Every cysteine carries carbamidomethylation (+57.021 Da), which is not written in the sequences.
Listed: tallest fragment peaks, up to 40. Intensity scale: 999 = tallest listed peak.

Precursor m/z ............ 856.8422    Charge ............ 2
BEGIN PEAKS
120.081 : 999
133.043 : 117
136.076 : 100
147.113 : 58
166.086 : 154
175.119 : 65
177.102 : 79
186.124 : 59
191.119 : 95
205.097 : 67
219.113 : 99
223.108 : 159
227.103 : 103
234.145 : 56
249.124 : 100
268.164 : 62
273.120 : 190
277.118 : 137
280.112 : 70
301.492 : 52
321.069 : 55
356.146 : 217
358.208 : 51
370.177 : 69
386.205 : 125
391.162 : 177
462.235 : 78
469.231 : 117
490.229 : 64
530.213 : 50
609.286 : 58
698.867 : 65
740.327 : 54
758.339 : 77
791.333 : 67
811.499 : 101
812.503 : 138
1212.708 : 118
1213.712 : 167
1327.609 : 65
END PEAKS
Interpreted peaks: 166.086 = y1 +F; 223.108 = y2 +G; 370.177 = y3 +F; 530.213 = y4 +C; 277.118 = b2 +FE; 391.162 = b3 +N; 490.229 = b4 +V; 205.097 = y2-18; 791.333 = b7-17; 249.124 = a2; 462.235 = a4; 321.069 = CC internal; 120.081 = immonium F; 133.043 = immonium C(cam)
Interpretation: FENVNGFTNCCFGF
Match confidence: very high, 99%
Other contenders: nothing close
Modified residues: only the fixed ones
Matched intensity: 48%
Backbone bonds with an ion: 7 of 13
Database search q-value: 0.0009
Cleavage: one end was not made by the enzyme

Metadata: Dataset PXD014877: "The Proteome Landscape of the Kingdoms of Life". The sample: organism: Gallus gallus; fraction: high-pH fraction 7. The enzyme used for digestion was trypsin. Instrument: Q Exactive (fragmentation by HCD).